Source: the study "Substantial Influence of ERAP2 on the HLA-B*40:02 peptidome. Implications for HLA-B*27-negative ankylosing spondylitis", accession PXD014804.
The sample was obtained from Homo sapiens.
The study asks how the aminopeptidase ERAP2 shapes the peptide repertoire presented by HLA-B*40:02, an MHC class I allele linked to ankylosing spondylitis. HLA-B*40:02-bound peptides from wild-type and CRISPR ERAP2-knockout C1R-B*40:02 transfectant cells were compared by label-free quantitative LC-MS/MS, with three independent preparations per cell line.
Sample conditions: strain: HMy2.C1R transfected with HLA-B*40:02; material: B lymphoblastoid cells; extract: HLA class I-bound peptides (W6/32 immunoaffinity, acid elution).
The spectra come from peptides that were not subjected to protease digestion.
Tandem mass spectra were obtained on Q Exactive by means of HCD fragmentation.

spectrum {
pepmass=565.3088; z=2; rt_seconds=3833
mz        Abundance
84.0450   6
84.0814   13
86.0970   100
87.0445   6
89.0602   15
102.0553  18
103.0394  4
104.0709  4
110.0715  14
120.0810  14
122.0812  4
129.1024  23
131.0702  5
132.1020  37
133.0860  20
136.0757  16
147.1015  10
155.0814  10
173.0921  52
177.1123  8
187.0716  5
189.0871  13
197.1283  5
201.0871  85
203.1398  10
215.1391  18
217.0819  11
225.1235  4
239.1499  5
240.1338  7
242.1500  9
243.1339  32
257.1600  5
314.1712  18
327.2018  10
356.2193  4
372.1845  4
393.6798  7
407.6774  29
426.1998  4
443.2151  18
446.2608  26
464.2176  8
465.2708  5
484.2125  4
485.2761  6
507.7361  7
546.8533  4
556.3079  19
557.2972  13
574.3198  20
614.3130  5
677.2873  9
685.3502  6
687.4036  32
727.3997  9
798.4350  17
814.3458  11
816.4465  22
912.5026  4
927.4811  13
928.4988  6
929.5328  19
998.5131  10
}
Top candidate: AELEIQKDAL
Reliability: high
Other contenders: none close
Molecular formula: C49H84N12O18; Calculated mass: 1128.6027 Da; Explained intensity: 64%; Bonds covered: 7 of 9; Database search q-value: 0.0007; From protein: Adenine phosphoribosyltransferase (APRT, P07741); Position in protein: 108-117; Precursor neutral mass: 1128.603 Da; Residues whose order the peaks leave open: A1-E2, K7-D8
Peaks accounted for: 86.0970 = imm L/I, 201.0871 = b2, 173.0921 = a2, 132.1020 = y1, 687.4036 = y6, 243.1339 = int(EL), 446.2608 = y4, 816.4465 = y7, 574.3198 = y5, 929.5328 = y8, 314.1712 = b3, 443.2151 = b4, 215.1391 = int(EL-CO), 102.0553 = imm E, 798.4350 = y7-H2O, 557.2972 = y5-NH3, 84.0814 = imm K-NH3, 927.4811 = b8, 998.5131 = b9, 203.1398 = y2, 242.1500 = int(IQ), 84.0450 = imm E-H2O, 187.0716 = int(DA), 465.2708 = y8(2+), 257.1600 = int(QK), 912.5026 = y8-NH3, 225.1235 = int(EL-H2O), 356.2193 = int(LEI)